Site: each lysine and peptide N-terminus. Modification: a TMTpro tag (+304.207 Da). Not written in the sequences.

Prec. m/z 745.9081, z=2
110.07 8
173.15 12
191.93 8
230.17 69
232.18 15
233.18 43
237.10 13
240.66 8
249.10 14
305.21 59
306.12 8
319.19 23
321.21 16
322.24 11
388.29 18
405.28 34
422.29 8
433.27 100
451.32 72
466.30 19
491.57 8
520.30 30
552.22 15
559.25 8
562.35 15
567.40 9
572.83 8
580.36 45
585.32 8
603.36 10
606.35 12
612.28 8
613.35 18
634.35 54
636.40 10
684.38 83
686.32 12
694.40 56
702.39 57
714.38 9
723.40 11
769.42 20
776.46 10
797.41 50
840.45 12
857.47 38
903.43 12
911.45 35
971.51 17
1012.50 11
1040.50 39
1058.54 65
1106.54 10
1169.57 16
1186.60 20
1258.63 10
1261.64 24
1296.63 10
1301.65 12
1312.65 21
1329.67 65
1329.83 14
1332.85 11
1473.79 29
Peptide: QSNYNEK (firm, 99%)
Modified residues: only the fixed ones
Theoretical neutral mass: 1489.8022 Da
Error: -0.4 ppm
Explained intensity: 47%
Observed mass: 1489.802 Da
Residues whose order the peaks leave open: none
Explained peaks: tag ion 305.21; a1+ 405.28; b1+ 433.27; y1+ 451.32; b2+ 520.30; y2-H2O+ 562.35; y2+ 580.36; a3+ 606.35; b3+ 634.35; y3+ 694.40; a4+ 769.42; b4+ 797.41; y4+ 857.47; b5+ 911.45; y5+ 971.51; a6+ 1012.50; b6+ 1040.50; y6+ 1058.54

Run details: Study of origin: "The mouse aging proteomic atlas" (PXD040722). The sample analysed here came from Mus musculus. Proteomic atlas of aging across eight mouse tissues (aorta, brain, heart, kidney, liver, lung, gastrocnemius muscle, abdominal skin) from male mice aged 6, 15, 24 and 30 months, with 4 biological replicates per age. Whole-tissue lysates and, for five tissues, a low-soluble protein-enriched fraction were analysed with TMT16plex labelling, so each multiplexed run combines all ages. Experimental condition: strain: C57BL/6J; genotype: wild type; mixed in run: ages 6, 15, 24 and 30 months. The proteins had been digested by trypsin. Data were collected on Orbitrap Fusion Lumos.